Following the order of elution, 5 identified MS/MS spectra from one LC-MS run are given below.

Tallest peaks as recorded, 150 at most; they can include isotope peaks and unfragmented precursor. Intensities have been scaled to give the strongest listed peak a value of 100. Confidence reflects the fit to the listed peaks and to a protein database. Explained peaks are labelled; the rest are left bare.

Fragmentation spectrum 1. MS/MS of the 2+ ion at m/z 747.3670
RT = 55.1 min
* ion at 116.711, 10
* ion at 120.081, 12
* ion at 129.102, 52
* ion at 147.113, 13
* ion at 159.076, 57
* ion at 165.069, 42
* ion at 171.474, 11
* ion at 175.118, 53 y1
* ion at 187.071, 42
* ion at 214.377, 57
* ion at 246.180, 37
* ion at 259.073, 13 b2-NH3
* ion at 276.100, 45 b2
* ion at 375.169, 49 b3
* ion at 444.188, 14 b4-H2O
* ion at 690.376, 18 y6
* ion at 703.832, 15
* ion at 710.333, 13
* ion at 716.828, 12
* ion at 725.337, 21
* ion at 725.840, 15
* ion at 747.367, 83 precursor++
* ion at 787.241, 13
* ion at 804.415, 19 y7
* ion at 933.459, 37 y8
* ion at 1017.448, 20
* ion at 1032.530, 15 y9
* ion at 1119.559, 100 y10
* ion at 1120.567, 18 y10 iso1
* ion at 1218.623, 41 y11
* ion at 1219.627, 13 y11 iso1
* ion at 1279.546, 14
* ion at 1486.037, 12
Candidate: M[Oxidation]QVSVENTTALER [near certain]

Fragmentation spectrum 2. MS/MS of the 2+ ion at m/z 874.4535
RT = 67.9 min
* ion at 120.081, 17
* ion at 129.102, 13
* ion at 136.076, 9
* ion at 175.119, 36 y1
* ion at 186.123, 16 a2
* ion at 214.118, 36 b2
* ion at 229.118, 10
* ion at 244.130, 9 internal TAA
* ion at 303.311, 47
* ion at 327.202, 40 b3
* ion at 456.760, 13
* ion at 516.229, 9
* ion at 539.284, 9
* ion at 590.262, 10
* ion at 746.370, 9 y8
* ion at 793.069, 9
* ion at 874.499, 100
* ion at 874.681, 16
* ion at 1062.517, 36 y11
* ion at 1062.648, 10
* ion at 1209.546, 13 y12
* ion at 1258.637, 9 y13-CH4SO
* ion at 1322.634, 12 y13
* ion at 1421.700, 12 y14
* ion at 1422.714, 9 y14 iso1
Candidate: NVIVIM[Oxidation]TTNAGAETAAR [very likely]

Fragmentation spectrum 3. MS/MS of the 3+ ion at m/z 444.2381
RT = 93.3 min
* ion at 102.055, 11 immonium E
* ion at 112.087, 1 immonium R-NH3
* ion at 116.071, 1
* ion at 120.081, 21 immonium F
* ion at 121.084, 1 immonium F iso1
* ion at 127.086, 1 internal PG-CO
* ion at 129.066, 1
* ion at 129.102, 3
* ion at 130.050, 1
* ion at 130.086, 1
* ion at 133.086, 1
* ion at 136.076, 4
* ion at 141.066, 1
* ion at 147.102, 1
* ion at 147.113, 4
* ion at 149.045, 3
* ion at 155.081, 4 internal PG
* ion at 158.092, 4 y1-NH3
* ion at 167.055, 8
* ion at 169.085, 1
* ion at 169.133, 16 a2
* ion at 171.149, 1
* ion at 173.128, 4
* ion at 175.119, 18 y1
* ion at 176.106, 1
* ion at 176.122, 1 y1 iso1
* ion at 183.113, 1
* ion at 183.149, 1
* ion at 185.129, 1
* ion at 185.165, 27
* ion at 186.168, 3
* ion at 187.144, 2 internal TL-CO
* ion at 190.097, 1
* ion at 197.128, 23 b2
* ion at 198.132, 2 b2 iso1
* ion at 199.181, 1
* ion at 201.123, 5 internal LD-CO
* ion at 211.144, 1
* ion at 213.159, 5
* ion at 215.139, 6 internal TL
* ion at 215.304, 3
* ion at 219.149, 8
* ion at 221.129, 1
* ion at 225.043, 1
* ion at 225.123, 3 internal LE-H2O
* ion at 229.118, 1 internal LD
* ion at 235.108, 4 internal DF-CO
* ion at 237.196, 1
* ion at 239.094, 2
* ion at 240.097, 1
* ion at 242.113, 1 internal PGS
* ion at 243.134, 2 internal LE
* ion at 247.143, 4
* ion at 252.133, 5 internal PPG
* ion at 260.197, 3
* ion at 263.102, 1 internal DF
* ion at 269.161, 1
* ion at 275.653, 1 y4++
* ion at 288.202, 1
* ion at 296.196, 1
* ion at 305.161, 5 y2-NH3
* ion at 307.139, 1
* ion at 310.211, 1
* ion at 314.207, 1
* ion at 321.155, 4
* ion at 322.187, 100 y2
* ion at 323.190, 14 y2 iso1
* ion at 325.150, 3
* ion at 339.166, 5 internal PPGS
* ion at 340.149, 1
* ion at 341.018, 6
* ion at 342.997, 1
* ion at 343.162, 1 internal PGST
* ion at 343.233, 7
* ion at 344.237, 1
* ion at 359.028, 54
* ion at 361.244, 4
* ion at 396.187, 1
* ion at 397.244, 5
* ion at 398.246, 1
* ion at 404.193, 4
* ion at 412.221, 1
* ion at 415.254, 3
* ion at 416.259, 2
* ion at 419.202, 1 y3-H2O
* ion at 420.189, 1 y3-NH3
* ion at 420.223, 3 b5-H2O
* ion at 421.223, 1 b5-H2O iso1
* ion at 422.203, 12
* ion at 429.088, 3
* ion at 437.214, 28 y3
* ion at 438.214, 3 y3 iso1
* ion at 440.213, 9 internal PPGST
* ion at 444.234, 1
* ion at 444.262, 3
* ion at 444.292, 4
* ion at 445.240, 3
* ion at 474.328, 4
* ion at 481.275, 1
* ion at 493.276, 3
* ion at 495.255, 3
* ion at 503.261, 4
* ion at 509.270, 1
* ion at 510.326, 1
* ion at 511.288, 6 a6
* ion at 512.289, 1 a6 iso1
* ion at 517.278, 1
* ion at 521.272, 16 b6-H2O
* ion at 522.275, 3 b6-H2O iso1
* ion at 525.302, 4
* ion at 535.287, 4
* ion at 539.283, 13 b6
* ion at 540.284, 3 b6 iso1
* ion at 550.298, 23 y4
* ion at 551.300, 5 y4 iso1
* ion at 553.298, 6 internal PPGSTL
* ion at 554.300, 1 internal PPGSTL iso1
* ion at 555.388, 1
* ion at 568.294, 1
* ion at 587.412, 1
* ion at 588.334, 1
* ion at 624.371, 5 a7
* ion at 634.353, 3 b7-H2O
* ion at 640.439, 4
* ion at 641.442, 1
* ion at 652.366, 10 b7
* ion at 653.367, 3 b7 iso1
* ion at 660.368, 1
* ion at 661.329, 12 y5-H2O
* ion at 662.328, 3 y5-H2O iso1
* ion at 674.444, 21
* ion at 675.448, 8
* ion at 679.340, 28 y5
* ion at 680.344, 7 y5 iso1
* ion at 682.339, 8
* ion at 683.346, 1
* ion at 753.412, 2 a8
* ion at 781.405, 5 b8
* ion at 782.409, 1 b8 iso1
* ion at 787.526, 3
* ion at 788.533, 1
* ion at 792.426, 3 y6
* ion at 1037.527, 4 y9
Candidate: VPPGSTLELDFR [near certain]

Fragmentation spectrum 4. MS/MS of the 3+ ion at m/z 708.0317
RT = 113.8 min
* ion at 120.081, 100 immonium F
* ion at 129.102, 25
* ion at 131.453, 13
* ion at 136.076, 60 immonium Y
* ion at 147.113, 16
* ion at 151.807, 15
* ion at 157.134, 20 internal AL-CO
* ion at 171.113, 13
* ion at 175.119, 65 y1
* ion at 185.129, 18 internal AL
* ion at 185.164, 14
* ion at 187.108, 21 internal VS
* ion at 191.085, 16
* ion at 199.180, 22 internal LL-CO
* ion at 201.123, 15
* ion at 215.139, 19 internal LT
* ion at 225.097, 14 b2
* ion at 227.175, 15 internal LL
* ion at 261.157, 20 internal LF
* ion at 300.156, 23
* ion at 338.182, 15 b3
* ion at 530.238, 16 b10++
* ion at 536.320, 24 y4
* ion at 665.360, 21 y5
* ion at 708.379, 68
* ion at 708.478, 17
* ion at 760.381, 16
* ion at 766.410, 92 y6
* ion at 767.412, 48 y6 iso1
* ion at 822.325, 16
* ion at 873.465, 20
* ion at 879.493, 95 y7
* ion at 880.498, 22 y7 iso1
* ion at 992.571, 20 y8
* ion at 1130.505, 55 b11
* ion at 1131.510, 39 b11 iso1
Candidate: SHIVSYAEDGALLTELFTR [near certain]

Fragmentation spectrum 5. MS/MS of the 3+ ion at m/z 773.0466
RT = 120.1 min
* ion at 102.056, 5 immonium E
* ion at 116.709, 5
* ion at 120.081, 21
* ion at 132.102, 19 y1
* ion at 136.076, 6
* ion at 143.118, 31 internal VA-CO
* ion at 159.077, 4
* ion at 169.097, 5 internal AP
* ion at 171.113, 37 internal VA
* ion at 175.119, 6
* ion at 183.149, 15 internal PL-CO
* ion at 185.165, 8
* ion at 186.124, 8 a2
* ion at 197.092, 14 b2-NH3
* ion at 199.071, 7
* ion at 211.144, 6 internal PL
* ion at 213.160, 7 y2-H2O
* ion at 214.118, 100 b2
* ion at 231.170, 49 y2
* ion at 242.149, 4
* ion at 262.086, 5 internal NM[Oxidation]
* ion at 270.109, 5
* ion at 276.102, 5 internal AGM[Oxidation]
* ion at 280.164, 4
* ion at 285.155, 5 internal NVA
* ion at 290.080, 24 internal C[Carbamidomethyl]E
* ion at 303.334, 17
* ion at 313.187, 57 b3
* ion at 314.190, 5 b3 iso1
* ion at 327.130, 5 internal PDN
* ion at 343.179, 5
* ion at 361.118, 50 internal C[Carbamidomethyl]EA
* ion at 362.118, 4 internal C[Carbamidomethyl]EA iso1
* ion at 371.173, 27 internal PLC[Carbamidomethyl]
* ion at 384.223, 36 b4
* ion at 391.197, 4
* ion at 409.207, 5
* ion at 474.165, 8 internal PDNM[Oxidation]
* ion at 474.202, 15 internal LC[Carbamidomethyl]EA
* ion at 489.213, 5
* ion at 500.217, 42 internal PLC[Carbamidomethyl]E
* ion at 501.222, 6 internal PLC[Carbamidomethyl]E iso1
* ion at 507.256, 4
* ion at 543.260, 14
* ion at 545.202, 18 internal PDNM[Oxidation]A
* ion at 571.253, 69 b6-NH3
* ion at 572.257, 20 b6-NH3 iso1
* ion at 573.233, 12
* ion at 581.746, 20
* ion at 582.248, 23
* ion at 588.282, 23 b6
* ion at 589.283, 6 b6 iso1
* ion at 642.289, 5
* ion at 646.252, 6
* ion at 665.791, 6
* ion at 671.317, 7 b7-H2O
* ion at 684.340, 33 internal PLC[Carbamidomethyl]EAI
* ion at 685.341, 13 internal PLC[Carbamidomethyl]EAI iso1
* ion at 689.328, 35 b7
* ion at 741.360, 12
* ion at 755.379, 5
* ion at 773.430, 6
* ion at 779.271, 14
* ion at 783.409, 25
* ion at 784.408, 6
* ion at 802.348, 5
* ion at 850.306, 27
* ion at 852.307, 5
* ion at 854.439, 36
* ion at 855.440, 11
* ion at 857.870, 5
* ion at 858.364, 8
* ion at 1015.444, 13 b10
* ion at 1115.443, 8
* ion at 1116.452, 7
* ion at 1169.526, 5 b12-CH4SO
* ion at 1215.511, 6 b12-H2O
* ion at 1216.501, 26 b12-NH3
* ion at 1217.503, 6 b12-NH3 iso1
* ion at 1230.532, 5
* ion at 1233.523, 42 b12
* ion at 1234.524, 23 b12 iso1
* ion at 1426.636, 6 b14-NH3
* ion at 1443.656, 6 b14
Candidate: VNVAGM[Oxidation]TPDNM[Oxidation]APLC[Carbamidomethyl]EAIVAVL [very likely]

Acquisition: Proteins were proteolysed with trypsin. MS instrument: Q Exactive HF.